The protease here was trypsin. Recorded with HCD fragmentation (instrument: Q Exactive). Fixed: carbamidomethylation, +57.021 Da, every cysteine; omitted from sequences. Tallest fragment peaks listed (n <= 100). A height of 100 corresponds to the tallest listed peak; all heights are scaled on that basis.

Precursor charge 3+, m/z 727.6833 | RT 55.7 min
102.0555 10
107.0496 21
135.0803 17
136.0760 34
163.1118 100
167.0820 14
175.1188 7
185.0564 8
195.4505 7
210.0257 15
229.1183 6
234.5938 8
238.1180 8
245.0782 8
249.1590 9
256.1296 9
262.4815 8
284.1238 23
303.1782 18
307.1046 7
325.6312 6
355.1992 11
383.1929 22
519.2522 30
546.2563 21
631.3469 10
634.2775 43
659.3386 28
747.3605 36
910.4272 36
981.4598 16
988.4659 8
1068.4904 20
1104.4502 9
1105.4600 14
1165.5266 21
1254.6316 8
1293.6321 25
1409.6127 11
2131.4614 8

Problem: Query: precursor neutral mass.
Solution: That works out to 2180.028 Da: (m/z − 1.00728) × 3.

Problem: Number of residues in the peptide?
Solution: Peptide length = 19 residues.

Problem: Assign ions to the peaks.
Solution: 175.12: y1, 303.18: y2, 519.25: y4, 634.28: y5, 747.36: y6, 910.43: y7, 981.46: y8, 1068.49: y9, 1409.61: y12, 284.12: b3, 383.19: b4, 546.26: b5, 659.34: b6, 256.13: a3, 355.20: a4, 631.35: a6, 229.12: internal ID, 245.08: internal DE, 102.06: imm E, 136.08: imm Y

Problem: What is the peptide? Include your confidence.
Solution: PADVYLIDEPSAYLDSEQR (99%)